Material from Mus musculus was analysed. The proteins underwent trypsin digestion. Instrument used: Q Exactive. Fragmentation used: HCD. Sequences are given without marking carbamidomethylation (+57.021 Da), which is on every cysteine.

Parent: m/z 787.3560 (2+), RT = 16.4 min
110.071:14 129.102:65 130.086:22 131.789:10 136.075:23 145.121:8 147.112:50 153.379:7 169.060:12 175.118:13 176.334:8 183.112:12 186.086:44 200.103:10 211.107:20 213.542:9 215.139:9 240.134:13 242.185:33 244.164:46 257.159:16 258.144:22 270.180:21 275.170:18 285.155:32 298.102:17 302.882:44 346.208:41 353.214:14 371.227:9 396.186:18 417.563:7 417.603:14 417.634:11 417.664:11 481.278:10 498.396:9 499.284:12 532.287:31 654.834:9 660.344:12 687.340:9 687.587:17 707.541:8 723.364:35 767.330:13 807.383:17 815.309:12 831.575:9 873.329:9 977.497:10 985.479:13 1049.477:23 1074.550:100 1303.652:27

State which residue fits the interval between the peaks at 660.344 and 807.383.
The two peaks differ by 147.039; this matches methionine (M) with oxidation, residue mass 147.035.

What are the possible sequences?
  (pyro)-QVGQENQM(ox)QWAQK - 99%

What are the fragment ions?
  147.112 y1
  275.170 y2
  346.208 y3
  532.287 y4
  660.344 y5
  807.383 y6
  1049.477 y8
  211.107 b2
  396.186 b4
  767.330 b7
  129.102 y1-18
  130.086 y1-17
  257.159 y2-18
  258.144 y2-17
  985.479 y8-64
  183.112 a2
  240.134 a3
  285.155 internal VGQ